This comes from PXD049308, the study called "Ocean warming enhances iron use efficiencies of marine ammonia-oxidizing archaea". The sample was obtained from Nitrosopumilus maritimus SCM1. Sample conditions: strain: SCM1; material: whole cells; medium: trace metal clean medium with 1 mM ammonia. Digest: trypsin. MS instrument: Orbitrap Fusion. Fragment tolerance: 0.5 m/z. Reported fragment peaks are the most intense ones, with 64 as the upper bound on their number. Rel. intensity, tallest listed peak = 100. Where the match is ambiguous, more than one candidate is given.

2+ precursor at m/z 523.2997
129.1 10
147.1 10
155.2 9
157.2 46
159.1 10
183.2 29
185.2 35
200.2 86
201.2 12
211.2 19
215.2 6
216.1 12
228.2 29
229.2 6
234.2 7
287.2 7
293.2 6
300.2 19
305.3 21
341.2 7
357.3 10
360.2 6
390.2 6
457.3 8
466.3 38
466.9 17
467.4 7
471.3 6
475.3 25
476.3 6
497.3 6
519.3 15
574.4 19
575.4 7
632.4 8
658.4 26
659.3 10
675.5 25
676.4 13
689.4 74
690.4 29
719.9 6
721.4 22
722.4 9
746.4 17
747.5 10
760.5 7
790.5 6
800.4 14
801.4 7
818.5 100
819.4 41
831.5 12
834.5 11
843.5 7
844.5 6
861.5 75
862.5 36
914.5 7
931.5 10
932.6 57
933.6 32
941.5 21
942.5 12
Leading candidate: IADATVGLTGK
Assignment confidence: 0.99
Mods: none | Chemical formula: C45H80N12O16 | Calculated monoisotopic mass: 1044.5815 Da | Precursor mass error: +3.2 ppm | Explained intensity: 43% | Backbone bonds with an ion: 8 of 10 | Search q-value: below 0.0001 | Protein: Peptidase (Nmar_0333, A9A445) | Measured neutral mass: 1044.585 Da | Residues the ladder does not order: G7-L8, T9-G10
Peak assignments: 129.1: y1-H2O | 147.1: y1 | 157.2: a2 | 185.2: b2 | 287.2: y3-H2O | 300.2: b3 | 305.3: y3 | 457.3: y5-H2O | 466.9: y10²⁺ | 475.3: y5 | 476.3: y5 isotope | 574.4: y6 | 575.4: y6 isotope | 658.4: y7-NH3 | 659.3: y7-NH3 isotope | 675.5: y7 | 676.4: y7 isotope | 746.4: y8 | 747.5: y8 isotope | 843.5: y9-H2O | 861.5: y9 | 862.5: y9 isotope | 914.5: y10-H2O | 932.6: y10 | 933.6: y10 isotope